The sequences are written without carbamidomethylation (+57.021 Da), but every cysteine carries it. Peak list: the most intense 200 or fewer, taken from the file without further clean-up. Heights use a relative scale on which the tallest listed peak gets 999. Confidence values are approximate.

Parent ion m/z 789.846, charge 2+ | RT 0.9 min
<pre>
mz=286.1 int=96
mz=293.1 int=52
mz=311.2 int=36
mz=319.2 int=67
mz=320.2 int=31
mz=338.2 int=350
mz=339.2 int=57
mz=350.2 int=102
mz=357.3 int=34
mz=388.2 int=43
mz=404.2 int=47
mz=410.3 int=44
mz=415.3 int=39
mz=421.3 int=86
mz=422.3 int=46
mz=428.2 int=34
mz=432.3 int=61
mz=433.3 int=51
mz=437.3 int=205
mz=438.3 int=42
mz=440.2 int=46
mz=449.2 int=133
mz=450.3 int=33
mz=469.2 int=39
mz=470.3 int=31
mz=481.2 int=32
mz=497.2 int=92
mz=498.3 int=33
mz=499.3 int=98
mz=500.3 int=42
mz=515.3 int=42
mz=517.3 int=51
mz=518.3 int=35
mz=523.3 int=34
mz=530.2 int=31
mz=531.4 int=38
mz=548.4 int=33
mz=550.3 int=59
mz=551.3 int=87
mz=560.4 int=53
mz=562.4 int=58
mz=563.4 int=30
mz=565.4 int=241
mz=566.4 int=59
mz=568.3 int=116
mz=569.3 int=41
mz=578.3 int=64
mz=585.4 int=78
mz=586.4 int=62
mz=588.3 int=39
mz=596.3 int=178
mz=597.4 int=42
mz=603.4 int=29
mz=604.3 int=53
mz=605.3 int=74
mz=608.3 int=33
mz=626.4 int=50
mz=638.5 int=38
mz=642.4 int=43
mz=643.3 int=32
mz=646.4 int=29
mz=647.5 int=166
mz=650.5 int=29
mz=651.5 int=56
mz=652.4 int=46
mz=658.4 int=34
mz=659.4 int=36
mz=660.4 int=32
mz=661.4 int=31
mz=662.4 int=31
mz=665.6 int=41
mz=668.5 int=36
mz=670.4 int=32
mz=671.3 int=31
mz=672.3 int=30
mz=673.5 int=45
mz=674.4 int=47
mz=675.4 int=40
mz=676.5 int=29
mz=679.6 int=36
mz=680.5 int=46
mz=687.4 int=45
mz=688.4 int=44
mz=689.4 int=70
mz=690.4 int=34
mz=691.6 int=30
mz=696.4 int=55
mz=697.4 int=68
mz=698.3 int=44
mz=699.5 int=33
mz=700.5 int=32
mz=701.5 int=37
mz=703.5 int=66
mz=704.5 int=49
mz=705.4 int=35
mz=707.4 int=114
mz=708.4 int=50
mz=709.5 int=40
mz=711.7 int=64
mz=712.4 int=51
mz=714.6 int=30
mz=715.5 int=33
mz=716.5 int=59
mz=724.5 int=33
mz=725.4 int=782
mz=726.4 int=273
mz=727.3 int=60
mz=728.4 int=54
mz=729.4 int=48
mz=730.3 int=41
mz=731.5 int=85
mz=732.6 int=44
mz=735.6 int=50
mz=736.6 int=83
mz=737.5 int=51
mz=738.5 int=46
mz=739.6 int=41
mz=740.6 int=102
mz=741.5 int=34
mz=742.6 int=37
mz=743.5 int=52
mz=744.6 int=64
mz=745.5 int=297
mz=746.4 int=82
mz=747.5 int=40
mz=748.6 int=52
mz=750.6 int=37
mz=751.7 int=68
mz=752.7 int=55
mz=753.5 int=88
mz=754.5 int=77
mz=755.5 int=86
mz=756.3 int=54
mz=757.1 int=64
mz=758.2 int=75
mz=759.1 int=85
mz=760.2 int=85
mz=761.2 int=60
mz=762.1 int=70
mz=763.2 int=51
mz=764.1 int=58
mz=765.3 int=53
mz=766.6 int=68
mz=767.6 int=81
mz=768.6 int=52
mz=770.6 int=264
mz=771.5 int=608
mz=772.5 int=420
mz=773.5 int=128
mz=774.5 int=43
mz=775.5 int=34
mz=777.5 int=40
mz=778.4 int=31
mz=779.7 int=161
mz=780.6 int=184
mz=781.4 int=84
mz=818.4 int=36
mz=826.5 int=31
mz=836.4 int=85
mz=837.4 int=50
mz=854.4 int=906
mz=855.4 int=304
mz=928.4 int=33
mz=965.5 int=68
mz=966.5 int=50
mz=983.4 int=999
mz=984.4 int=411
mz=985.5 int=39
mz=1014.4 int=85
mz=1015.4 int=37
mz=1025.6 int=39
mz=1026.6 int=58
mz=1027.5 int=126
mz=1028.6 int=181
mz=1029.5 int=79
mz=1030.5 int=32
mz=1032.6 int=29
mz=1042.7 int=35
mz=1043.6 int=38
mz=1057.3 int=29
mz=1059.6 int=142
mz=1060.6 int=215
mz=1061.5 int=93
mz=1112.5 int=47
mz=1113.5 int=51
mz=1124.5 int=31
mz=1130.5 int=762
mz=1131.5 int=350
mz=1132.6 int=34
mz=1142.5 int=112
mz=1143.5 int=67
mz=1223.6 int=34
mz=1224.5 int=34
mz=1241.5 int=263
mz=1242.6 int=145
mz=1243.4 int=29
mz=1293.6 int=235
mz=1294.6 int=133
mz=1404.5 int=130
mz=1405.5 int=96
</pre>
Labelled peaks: 338.2 y2 +YR, 437.3 y3 +V, 565.4 y4 +Q, 854.4 y6 +EC, 983.4 y7 +E, 1130.5 y8 +F, 1293.6 y9 +Y, 647.5 y9++, 740.6 y11++ +GE, 286.1 b3 +VGE, 449.2 b4 +Y, 596.3 b5 +F, 1014.4 b8 +EEC, 1142.5 b9 +Q, 1241.5 b10 +V, 1404.5 b11 +Y, 1112.5 y8-H2O, 731.5 y11-H2O++, 578.3 b5-H2O, 1124.5 b9-H2O, 1223.6 b10-H2O, 421.3 a4, 568.3 a5, 707.4 b6-H2O or y5-H2O, 725.4 y5 or b6, 836.4 b7-H2O or y6-H2O, 438.3 y3 M+1, 450.3 b4 M+1, 566.4 y4 M+1, 597.4 b5 M+1, 855.4 y6 M+1, 984.4 y7 M+1, 1015.4 b8 M+1, 1131.5 y8 M+1, 1143.5 b9 M+1, 1242.6 b10 M+1, 1294.6 y9 M+1, 1405.5 b11 M+1
Shortlist:
* VGEYFEECQVYR - 0.99
Mods: only the fixed ones
Cleavages seen: 9 of 11
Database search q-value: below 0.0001
Observed mass: 1577.677 Da
Order taken from the database: G2-E3, E7-C8

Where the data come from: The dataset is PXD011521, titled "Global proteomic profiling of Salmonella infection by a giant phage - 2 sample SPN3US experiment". Protein cleavage by trypsin. Instrument used: LTQ Orbitrap Velos. Fragment tolerance: 0.5 m/z.